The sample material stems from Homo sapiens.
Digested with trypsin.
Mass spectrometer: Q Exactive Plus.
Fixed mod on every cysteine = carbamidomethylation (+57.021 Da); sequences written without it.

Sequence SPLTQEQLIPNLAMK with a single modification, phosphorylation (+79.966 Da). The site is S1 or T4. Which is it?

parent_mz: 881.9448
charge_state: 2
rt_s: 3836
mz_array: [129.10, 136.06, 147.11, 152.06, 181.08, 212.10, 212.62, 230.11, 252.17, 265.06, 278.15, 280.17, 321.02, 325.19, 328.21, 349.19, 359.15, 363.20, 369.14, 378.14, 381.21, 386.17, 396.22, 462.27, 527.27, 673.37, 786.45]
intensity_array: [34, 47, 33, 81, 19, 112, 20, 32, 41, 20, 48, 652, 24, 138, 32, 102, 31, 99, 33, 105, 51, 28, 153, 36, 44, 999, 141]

The modification resides on S1; written in full, S[Phospho]PLTQEQLIPNLAMK. The observation of b2 at 265.06 and b3 at 378.14 is consistent with S1 and inconsistent with T4.

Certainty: firm, 99%
Explained peaks: y1-18 at 129.10, y1 at 147.11, int(PN) at 212.10, int(TQ) at 230.11, b2 at 265.06, y2 at 278.15, b3-98 at 280.17, int(IPN) at 325.19, y3 at 349.19, b3 at 378.14, b4-98 at 381.21, int(QEQ) at 386.17, int(PNLA) at 396.22, y4 at 462.27, int(PNLAM) at 527.27, y6 at 673.37, y7 at 786.45